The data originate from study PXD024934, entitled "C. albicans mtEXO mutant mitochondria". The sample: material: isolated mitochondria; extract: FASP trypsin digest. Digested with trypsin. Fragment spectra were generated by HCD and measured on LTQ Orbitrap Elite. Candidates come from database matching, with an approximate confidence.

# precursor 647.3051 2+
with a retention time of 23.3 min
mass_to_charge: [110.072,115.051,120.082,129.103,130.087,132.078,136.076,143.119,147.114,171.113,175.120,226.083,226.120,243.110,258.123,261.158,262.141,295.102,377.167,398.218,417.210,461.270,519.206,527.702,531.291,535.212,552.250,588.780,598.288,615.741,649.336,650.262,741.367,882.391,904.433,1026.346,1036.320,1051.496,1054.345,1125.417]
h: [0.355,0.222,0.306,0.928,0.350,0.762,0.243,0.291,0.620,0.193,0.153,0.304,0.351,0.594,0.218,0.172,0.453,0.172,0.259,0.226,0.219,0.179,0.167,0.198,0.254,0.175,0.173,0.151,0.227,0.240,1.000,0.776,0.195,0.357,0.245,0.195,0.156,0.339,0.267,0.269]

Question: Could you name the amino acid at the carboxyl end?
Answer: K = lysine.

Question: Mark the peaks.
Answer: 110.072 is imm. H, 120.082 is imm. F, 129.103 is y(1)-H2O, 130.087 is y(1)-NH3, 136.076 is imm. Y, 147.114 is y(1), 226.083 is b(2)-NH3, 243.110 is b(2), 261.158 is y(2), 398.218 is y(3), 741.367 is y(6), 904.433 is y(7), 1051.496 is y(8)

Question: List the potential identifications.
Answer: NQFYTNQHNK 0.99

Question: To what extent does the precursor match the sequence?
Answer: Referenced to the computed m/z of 647.3022, the error is +4.5 ppm.

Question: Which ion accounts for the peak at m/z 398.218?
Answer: The annotation at m/z 398.218 is y(3), which stands for the last 3 residues (HNK), charge 1+.

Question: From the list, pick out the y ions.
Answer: y1, y2, y3, y6, y7 and y8.